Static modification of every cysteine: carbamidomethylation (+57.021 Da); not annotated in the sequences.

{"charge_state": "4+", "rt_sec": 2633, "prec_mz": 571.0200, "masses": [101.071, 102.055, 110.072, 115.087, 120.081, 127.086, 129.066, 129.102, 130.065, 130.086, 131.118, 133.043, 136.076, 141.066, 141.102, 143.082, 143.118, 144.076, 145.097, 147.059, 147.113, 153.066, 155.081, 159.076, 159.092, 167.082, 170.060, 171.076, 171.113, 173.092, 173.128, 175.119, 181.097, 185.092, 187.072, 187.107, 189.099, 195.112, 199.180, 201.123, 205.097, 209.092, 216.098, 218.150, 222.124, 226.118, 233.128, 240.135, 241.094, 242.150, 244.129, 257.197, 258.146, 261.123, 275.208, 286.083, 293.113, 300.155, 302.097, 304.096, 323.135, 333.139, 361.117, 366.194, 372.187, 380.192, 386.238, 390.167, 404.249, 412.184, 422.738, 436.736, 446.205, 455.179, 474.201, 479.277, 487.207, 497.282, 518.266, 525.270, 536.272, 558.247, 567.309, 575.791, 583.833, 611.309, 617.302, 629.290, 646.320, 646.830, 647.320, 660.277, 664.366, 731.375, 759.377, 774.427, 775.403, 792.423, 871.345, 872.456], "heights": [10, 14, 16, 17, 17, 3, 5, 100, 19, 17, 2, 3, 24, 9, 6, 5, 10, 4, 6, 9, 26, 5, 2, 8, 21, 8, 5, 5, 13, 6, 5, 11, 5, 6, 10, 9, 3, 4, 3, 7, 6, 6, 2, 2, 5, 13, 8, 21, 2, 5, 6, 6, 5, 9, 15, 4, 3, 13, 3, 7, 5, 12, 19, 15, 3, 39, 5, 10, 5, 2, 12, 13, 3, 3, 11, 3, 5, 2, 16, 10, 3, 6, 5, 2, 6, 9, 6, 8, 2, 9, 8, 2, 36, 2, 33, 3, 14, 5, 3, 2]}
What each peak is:
- y1, 147.113
- y2, 275.208
- y3, 404.249
- y4, 567.309
- y5, 664.366
- y5 3+, 222.124
- y6, 792.423
- y9 2+, 575.791
- y10 2+, 611.309
- y11 2+, 646.830
- b4, 474.201
- b5, 660.277
- y1-NH3, 130.086
- y2-H2O, 257.197
- y3-H2O, 386.238
- y6-NH3, 775.403
- b7-NH3, 871.345
- a1, 129.102
- a4, 446.205
- internal-TAA-H2O, 226.118
- internal-TAA, 244.129
- internal-ADD, 302.097
- internal-DKQ, 372.187
- internal-PYE, 390.167
- Imm-Q, 101.071
- Imm-E, 102.055
- Imm-Y, 136.076
- Imm-W, 159.092
Best match: (+43.01)-LGEMWNNTAADDKQPYEKK - 0.99
Modifications: carbamylation on the N-terminus
Elemental formula: C98H149N27O34S
Error: +1.2 ppm
Matched intensity: 40%
Backbone bonds with an ion: 11 of 18
Source protein: High mobility group protein B1 (HMGB1, P09429)
Location: 129-147
Organism: Homo sapiens
Residues the ladder does not order: L1-M4, N6-T8, D11-K13

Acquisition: The sample derives from Homo sapiens. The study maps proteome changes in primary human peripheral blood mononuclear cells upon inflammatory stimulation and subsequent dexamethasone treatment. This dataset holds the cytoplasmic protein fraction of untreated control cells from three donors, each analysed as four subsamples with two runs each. Sample details: material: peripheral blood mononuclear cells; treatment: untreated control; extract: cytoplasmic proteins; method: LC-MS/MS, Q Exactive. Enzyme used for proteolysis: trypsin. Tandem mass spectra were obtained by HCD.